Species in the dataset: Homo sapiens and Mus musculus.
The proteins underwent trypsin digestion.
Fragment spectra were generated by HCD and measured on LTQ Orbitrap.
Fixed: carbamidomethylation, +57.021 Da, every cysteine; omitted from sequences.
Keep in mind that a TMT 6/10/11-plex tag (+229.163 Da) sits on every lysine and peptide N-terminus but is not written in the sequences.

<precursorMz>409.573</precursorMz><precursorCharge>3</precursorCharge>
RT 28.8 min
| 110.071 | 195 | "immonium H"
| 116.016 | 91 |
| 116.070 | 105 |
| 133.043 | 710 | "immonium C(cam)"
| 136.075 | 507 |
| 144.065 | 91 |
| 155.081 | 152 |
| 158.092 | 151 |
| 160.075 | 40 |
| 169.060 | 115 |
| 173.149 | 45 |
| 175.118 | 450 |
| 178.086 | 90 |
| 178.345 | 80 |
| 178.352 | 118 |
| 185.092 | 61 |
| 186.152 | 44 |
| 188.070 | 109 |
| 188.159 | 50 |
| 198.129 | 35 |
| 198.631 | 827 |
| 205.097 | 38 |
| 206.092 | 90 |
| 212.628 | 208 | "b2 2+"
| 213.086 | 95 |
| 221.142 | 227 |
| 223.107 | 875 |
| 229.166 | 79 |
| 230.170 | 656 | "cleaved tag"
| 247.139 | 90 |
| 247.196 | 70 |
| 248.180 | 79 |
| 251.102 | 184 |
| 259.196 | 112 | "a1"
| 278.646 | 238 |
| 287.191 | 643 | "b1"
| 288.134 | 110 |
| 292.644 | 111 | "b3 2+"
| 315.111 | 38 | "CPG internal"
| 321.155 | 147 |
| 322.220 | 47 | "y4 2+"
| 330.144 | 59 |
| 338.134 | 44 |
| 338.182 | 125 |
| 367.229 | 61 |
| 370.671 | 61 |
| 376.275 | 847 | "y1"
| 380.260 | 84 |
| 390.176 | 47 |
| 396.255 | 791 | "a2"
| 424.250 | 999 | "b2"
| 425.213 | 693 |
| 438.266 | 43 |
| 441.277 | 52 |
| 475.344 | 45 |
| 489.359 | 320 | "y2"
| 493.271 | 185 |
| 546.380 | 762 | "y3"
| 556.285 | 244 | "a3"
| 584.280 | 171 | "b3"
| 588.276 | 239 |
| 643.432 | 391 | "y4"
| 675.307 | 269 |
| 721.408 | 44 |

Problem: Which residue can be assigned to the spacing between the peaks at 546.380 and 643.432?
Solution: The step is 97.052; proline (P) has residue mass 97.053 and matches it.

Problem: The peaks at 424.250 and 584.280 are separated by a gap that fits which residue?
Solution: Spacing 160.030 -> cysteine (C) with carbamidomethylation, residue mass 160.031.

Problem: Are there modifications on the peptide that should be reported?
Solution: None to report.

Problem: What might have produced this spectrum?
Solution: GHCPGLK (prob. 99%)